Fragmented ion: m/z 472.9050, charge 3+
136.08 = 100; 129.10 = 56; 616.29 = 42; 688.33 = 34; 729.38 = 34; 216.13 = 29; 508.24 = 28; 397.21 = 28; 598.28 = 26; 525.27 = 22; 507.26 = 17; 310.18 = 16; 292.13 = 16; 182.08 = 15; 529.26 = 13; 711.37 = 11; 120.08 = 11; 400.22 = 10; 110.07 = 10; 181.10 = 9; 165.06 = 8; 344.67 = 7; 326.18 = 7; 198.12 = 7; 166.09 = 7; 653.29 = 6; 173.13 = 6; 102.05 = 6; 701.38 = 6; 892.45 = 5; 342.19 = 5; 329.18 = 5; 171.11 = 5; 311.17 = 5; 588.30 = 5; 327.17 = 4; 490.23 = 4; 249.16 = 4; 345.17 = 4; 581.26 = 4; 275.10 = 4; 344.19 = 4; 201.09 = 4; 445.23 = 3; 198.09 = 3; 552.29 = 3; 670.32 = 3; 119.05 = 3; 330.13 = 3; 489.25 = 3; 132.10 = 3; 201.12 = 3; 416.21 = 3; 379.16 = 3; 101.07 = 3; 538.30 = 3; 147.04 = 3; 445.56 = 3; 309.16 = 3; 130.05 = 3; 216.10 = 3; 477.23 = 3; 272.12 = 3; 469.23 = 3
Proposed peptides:
1. KAEAESLYQSKY: confident, 99%
Modifications: none | Formula: C63H97N15O22 | Mass error: -0.1 ppm | Explained intensity: 75% | Measured neutral mass: 1415.693 Da | Cleavage: one end was not made by the enzyme | Stretches of unproven order: K1-E3
Explained peaks: imm. Q at 101.07 | imm. E at 102.05 | imm. Y at 136.08 | internal SL-CO at 173.13 | y_1 at 182.08 | internal QS-H2O at 198.09 | internal SK-H2O at 198.12 | internal AE at 201.09 | internal SL at 201.12 | internal QS at 216.10 | internal SK at 216.13 | internal AEA at 272.12 | internal YQ at 292.13 | y_2 at 310.18 | b_3-H2O at 311.17 | internal QSK-H2O at 326.18 | b_3 at 329.18 | internal EAE at 330.13 | internal QSK at 344.19 | y_5²⁺ at 344.67 | y_3 at 397.21 | b_4 at 400.22 | y_4-H2O at 507.26 | y_4-NH3 at 508.24 | y_4 at 525.27 | b_5 at 529.26 | a_6 at 588.30 | b_6-H2O at 598.28 | b_6 at 616.29 | y_5-H2O at 670.32 | y_5 at 688.33 | a_7 at 701.38 | b_7-H2O at 711.37 | b_7 at 729.38 | b_8 at 892.45

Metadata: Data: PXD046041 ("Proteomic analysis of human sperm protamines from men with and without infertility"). Source species: Homo sapiens. Sample conditions: material: sperm; extract: acid-extracted protamines, gel bands of protamine 1 and 2. The peptides come from proteins digested with chymotrypsin. Spectrometer: Orbitrap Fusion Lumos.